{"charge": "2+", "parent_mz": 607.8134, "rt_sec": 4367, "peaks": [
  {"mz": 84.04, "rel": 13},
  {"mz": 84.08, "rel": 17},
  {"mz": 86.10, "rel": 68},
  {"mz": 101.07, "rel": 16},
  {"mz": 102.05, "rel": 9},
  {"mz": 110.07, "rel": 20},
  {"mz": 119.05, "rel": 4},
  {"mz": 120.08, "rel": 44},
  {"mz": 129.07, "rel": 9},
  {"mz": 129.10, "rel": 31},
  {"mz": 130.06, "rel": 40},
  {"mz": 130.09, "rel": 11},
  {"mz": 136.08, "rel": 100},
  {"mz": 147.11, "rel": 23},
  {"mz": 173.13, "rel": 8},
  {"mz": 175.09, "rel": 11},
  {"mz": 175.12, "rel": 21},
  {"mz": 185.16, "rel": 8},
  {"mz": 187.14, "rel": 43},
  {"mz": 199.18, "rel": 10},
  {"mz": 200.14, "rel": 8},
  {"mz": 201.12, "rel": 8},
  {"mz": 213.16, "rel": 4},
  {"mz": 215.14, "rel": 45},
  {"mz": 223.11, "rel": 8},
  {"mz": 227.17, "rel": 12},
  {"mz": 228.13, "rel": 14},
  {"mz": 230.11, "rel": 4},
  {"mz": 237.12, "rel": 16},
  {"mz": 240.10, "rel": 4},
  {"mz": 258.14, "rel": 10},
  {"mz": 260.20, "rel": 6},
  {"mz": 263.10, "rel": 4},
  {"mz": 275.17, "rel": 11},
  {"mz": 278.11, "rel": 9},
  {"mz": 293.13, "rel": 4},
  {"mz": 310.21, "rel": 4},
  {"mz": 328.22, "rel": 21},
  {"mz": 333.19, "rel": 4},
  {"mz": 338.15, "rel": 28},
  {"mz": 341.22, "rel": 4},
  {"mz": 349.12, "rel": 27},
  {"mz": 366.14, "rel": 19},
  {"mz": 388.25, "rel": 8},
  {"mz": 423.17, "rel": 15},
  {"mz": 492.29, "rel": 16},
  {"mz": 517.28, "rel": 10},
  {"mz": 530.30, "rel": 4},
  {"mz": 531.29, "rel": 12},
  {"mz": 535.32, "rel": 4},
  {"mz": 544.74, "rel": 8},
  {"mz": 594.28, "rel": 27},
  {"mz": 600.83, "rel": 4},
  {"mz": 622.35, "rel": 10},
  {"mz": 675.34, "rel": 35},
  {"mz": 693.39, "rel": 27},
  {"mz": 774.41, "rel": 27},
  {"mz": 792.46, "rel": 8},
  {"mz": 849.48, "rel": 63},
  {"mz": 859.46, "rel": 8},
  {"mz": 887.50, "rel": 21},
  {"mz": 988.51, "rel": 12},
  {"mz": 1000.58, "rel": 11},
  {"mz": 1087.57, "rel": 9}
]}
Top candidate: YW[Oxidation]GVASFLQK, 0.75
Annotation: 136.08 [imm(Y)]; 86.10 [imm(L/I)]; 849.48 [y(8)]; 120.08 [imm(F)]; 129.10 [y(1)-H2O]; 338.15 [a(2)]; 693.39 [y(6)]; 147.11 [y(1)]; 366.14 [b(2)]; 84.08 [imm(K-NH3)]; 101.07 [imm(Q)]; 423.17 [b(3)]; 228.13 [int GVA]; 84.04 [imm(Q-NH3)]; 130.09 [y(1)-NH3]; 275.17 [y(2)]; 258.14 [y(2)-NH3]; 622.35 [y(5)]; 517.28 [y(9)-H2O 2+]; 792.46 [y(7)]; 388.25 [y(3)]; 535.32 [y(4)]

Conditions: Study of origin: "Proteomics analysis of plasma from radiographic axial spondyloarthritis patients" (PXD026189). In terms of species, the sample is from Homo sapiens. Experimental condition: material: depleted plasma; treatment: adalimumab; clinical group: axial spondyloarthritis, responder. Enzyme: trypsin. Tandem mass spectra were obtained on Q Exactive HF.